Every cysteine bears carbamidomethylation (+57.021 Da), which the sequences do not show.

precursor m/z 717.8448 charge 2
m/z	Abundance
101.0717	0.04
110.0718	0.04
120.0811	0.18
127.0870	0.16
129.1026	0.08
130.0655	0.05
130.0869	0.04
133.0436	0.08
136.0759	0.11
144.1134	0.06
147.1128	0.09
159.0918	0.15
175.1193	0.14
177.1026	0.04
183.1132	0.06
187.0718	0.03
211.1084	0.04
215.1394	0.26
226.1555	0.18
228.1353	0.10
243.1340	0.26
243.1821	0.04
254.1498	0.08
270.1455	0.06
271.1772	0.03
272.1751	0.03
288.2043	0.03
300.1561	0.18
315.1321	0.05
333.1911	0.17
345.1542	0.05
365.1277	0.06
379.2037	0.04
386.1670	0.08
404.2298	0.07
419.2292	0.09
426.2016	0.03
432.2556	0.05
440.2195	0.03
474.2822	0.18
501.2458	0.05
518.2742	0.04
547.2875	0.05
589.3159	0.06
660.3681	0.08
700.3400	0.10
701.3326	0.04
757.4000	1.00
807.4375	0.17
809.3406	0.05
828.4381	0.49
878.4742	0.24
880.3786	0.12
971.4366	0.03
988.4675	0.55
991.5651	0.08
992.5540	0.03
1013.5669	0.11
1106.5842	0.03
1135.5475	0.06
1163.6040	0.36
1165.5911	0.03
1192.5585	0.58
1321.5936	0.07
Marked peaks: 175.1193: y1, 288.2043: y2, 474.2822: y3, 589.3159: y4, 757.4000: y6, 379.2037: y6++, 828.4381: y7, 988.4675: y8, 1135.5475: y9, 1192.5585: y10, 1321.5936: y11, 243.1340: b2, 300.1561: b3, 271.1772: y2-NH3, 971.4366: y8-NH3, 215.1394: a2, 187.0718: internal EG, 365.1277: internal GFC, 120.0811: immonium F, 133.0436: immonium C(cam), 159.0918: immonium W
Candidate peptides: {"IEGFCAPADWLR": "99%"}
Calculated mass: 1433.6762 Da | Error: -0.8 ppm | Protein: Polyphosphate:AMP phosphotransferase (PA3455, Q9HYF1) | Protein positions: 374-385 | Organism: Pseudomonas aeruginosa | Order taken from the database: P7-A8

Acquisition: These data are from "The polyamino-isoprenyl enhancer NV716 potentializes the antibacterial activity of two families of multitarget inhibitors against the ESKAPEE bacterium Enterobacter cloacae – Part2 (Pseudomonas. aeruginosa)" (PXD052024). The sample was taken from Pseudomonas aeruginosa BWHPSA046. Target proteins of the cyclophostin/cyclipostin analog inhibitor probe CyC32yne were captured from a total lysate of Pseudomonas aeruginosa PAO1 by click-chemistry activity-based protein profiling. Probe-treated lysate was compared with a DMSO control lysate by label-free proteomics. Sample conditions: strain: PAO1; material: total cell lysate; extract: streptavidin enrichment of desthiobiotin-clicked proteins. Protease: trypsin. Spectra from Q Exactive Plus. The software merged each recognised isotope cluster into one peak at charge 1.